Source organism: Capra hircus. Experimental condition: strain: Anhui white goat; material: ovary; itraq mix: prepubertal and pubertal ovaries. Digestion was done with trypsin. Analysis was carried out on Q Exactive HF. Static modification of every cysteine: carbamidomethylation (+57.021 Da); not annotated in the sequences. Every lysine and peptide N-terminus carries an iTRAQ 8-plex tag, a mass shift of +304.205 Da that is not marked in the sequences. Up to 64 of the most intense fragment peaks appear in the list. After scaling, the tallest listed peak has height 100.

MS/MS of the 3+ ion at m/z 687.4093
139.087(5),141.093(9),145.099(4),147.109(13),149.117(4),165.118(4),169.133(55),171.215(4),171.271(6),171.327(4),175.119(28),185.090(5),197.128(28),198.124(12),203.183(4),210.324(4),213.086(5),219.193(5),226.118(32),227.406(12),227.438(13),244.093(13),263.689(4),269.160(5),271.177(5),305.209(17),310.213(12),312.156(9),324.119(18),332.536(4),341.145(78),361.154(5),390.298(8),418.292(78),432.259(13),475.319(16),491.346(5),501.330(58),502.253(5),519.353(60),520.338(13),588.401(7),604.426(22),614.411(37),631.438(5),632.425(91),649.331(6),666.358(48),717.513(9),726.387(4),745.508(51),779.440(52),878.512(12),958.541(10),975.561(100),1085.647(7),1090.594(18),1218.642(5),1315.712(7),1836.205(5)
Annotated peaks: {"y_1 +R": 175.119, "y_4 +GSL": 432.259, "y_6 +FS": 666.358, "y_7 +L": 779.440, "y_8 +V": 878.512, "y_9 +P": 975.561, "y_10 +D": 1090.594, "y_11 +Q": 1218.642, "y_12 +P": 1315.712, "b_1 +I": 418.292, "b_2 +T": 519.353, "b_3 +I": 632.425, "b_4 +I": 745.508, "b_7 +PQD": 1085.647, "y_2-17": 271.177, "y_5-17": 502.253, "y_6-17": 649.331, "y_9-17": 958.541, "b_2-18": 501.330, "b_3-18": 614.411, "a_1": 390.298, "a_2": 491.346, "a_3": 604.426, "a_4": 717.513, "PV-28 internal": 169.133, "DP-28 internal": 185.090, "PV internal": 197.128, "PQ-28 internal": 198.124, "DP internal": 213.086, "PQ internal": 226.118, "QD internal": 244.093, "PVL internal": 310.213, "DPV internal": 312.156, "PQD internal": 341.145}
Candidate peptides:
- ITIIPQDPVLFSGSLR [90%]
PTMs: only the fixed ones; Monoisotopic mass: 2059.1984 Da; Mass error: +3.7 ppm; Intensity explained: 84%; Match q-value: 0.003; Neutral mass: 2059.206 Da; Residues the ladder does not order: F11-S12, G13-L15